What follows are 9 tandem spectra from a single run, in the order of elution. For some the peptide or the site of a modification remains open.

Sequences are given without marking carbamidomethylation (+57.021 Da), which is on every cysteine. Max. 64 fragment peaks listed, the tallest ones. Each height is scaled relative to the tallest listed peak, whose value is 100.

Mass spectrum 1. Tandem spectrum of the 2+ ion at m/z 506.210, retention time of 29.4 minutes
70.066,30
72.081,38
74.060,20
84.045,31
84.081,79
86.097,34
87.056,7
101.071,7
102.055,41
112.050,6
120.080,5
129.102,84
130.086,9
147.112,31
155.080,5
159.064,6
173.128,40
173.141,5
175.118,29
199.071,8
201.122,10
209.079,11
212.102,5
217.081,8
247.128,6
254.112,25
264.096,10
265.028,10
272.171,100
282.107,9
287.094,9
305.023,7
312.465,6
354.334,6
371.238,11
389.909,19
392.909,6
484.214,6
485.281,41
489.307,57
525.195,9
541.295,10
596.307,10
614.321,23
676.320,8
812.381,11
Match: EST[Phospho]ENVPR [likely, 75%]; alternatively ES[Phospho]TENVPR [long shot, 25%]
Fragment ions (top candidate):
  272.17 y2
  102.06 a1
  485.28 y4
  72.08 Imm-V
  84.05 Imm-E-H2O
  70.07 Imm-P
  175.12 y1
  614.32 y5
  371.24 y3
  596.31 y5-H2O
  199.07 b2-H2O
  217.08 b2
  87.06 Imm-N

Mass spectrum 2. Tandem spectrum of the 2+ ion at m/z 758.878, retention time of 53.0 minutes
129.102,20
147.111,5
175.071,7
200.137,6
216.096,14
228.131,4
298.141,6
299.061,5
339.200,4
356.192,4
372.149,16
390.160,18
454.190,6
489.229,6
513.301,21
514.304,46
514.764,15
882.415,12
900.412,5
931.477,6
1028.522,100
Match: SSSQVPPTLQETDK [very likely, 90%]
Fragment ions:
  1028.52 y9
  129.10 y1-H2O
  390.16 b4
  372.15 b4-H2O
  514.76 y9++
  216.10 int. SQ
  175.07 b2
  200.14 int. QV-CO
  931.48 y8
  489.23 b5
  147.11 y1
  228.13 int. QV

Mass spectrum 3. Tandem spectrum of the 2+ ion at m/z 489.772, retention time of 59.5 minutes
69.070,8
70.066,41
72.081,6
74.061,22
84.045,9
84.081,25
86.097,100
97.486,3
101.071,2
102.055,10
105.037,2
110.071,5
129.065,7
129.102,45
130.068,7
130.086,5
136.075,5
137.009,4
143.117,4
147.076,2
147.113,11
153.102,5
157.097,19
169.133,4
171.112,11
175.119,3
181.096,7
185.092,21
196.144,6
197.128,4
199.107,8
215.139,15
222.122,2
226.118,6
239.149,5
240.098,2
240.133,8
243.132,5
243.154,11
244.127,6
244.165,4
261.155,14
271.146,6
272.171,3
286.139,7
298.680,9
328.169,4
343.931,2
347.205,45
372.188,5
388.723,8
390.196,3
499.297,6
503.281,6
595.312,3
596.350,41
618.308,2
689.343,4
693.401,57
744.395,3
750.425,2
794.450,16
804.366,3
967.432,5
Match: SPTPPNLPR [near certain, 99%]
Fragment ions:
  86.10 Imm-L/I
  693.40 y6
  347.21 y6++
  596.35 y5
  70.07 Imm-P
  74.06 Imm-T
  185.09 b2
  157.10 a2
  794.45 y7
  171.11 int. PT-CO
  298.68 y5++
  199.11 int. PT
  388.72 y7-H2O++
  286.14 b3
  181.10 int. PT-H2O
  499.30 y4
  175.12 y1
  272.17 y2
Likely co-fragmented peptide: IEQKYDADLENK/3 at m/z 489.24, with y1 147.11, b2 243.13, y2 261.16, y3 390.20, y4 503.28, y5 618.31, y6 689.34, y7 804.37, y8 967.43

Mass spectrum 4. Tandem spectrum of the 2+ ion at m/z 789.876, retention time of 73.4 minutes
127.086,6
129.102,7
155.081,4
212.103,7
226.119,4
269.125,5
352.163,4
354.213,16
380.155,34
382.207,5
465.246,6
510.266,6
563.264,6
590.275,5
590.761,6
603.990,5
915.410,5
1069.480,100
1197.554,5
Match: GPGGLQPGSHQGEMAR [very likely, 90%]
Fragment ions:
  1069.48 y10
  354.21 a5
  212.10 b3
  590.76 y11-NH3++
  563.26 y5
  510.27 b6
  127.09 a2
  1197.55 y11
  590.28 y11-H2O++
  915.41 y8
  382.21 b5
  269.13 b4
  155.08 b2
  226.12 int. QP

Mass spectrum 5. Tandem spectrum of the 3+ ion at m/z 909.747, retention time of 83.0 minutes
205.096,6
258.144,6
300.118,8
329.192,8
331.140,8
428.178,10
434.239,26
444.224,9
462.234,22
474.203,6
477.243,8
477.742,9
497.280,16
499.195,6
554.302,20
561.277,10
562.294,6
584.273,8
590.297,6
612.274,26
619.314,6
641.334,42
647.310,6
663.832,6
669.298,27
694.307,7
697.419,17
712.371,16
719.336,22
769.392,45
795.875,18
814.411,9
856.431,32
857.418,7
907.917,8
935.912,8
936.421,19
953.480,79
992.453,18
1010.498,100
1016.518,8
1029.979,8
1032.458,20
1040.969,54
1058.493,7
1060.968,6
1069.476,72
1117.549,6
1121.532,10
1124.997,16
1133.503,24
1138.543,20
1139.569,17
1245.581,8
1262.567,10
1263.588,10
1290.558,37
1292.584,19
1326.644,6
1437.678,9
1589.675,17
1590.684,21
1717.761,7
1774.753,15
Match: GFSGLQGPPGS[Phospho]PGSPGEQGPSGASGPAGPR [likely, 65%]; alternatively GFSGLQGPPGSPGS[Phospho]PGEQGPSGASGPAGPR [long shot, 35%]
Fragment ions (top candidate):
  1010.50 y12
  953.48 y11
  1069.48 y24++
  1040.97 y23++
  769.39 y9
  641.33 y7
  856.43 y10
  434.24 a5
  1133.50 y25++
  462.23 b5
  1590.68 b17 13C
  1032.46 y23-NH3++
  554.30 y6
  1138.54 y13
  1589.68 b17
  1125.00 y25-NH3++
  497.28 y5
  712.37 y8
  1774.75 b19
  1121.53 b13-H3PO4
  561.28 y13-NH3++
  477.74 y11++ 13C
  444.22 b5-H2O
  331.14 b4-H2O
  477.24 y11++
  329.19 y3
  590.30 b6
  562.29 a6
  1060.97 y24-NH3++
  619.31 a7
  205.10 b2
  647.31 b7
  258.14 int. SGL

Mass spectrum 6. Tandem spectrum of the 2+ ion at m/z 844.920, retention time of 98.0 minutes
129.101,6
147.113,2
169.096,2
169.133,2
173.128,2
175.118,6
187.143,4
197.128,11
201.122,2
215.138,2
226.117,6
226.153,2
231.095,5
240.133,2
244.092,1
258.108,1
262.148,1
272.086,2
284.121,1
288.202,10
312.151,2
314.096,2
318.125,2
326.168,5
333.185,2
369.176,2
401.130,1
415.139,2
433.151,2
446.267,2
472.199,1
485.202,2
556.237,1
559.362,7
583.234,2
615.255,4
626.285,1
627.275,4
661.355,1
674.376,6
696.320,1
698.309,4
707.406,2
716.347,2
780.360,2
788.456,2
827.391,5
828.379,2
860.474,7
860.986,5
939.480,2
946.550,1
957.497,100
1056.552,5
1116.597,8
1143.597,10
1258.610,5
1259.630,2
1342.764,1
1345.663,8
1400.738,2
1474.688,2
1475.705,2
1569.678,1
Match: LTESDSVPADDILASR [near certain, 99%]
Fragment ions:
  957.50 y9
  197.13 b2-H2O
  1143.60 y11
  1345.66 y13
  559.36 y5
  175.12 y1
  674.38 y6
  1056.55 y10
  1258.61 y12
  231.10 int. TE
  326.17 b3-H2O
  187.14 a2
  615.26 b6-H2O
  169.10 int. PA
  215.14 b2
  333.19 y3
  318.13 int. TES
  1474.69 y14
  446.27 y4
  939.48 y9-H2O
  433.15 int. TESD
  262.15 y2
  284.12 int. PAD

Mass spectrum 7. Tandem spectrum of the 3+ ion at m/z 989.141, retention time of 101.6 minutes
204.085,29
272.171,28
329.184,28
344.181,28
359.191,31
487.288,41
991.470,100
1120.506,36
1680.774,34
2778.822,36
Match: SLQQTSGPATAKDGFNIEEPYEDKPDK [toss-up, 60%]
Fragment ions:
  991.47 y8
  487.29 y4
  1120.51 y9
  1680.77 y14
  359.19 y3
  329.18 b3

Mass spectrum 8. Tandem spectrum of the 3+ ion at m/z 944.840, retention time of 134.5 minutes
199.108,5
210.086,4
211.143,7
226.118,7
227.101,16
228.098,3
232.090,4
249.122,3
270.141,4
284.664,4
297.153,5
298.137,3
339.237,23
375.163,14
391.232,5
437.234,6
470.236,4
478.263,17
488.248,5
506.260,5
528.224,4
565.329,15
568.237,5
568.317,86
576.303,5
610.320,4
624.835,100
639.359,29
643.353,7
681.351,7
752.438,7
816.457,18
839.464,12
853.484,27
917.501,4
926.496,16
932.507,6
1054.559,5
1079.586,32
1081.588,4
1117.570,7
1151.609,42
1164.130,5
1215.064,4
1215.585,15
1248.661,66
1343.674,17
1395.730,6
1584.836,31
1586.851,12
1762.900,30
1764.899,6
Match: GSTFLPEPLKPQAAFPPQSSLAPPAQR [very likely, 90%]
Fragment ions:
  624.84 y12++
  568.32 y5
  1248.66 y12
  1151.61 y11
  1584.84 b15
  1762.90 y17
  639.36 y6
  339.24 int. PLK
  478.26 a5
  227.10 int. PE
  926.50 y9
  565.33 int. PEPLK
  375.16 b4-H2O
  839.46 y8
  226.12 int. PQ
  211.14 int. LP
  752.44 y7
  437.23 int. LPEP
  1395.73 y13
  506.26 b5
  1054.56 y10
  488.25 b5-H2O
  199.11 int. PE-CO
  576.30 y11++
  297.15 int. PQA
  1164.13 y22++
  610.32 int. PPQSSL
  470.24 int. FPPQ
  284.66 y5++
  228.10 b3-H2O
  249.12 int. TF

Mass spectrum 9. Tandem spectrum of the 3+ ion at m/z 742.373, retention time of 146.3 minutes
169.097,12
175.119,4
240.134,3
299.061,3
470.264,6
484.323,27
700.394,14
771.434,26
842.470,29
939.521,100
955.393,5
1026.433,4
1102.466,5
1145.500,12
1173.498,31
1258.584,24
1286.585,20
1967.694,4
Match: MAALLLSAAPLGTT[Phospho]AKEEMAR [toss-up, 50%]; alternatively MAALLLSAAPLGT[Phospho]TAKEEMAR [toss-up, 40%]
Fragment ions (top candidate):
  939.52 b10
  1173.50 y10
  842.47 b9
  771.43 b8
  1286.59 y11
  700.39 b7
  169.10 int. AP
  175.12 y1
  240.13 int. AAP

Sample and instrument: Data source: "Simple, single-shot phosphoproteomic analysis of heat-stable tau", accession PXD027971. Organisms in this study: Macaca mulatta and Rattus norvegicus. The peptides come from proteins digested with trypsin. Which instrument? Q Exactive.